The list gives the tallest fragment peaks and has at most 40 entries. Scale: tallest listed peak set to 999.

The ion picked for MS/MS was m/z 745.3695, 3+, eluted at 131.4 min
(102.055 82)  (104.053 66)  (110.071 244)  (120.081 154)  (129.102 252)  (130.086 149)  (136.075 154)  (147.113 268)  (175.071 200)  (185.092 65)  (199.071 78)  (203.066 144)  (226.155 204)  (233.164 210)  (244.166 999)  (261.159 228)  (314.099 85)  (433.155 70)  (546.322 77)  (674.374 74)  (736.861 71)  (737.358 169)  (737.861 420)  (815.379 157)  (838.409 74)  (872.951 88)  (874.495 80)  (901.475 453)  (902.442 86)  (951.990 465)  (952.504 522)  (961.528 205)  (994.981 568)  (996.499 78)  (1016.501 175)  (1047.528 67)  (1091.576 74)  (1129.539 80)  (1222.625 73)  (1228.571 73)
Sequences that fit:
* DSETGEN(+0.98)IRQAASSLQQASLK - 45%
* DSETGENIRQ(+0.98)AASSLQQASLK - 45%
These differ only in where the modification sits.
Protein match: Stress-70 protein, mitochondrial (HSPA9, P38646)
Position in protein: 626-646
Neutral mass: 2233.087 Da
Explained peaks, assuming the first: 102.055 = immonium E; 129.102 = y1-H2O; 130.086 = y1-NH3; 147.113 = y1; 175.071 = a2; 203.066 = b2; 314.099 = b3-H2O; 433.155 = b4; 546.322 = y5; 674.374 = y6; 872.951 = y16++; 874.495 = y8; 901.475 = y17++; 951.990 = y18++; 961.528 = y9; 1016.501 = y19++

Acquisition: organism=Homo sapiens. Recorded for this sample: material: colorectal tissue, microdissected cells (FFPE); clinical group: adenoma. Peptides were generated by digestion with trypsin. Precursors were fragmented using HCD.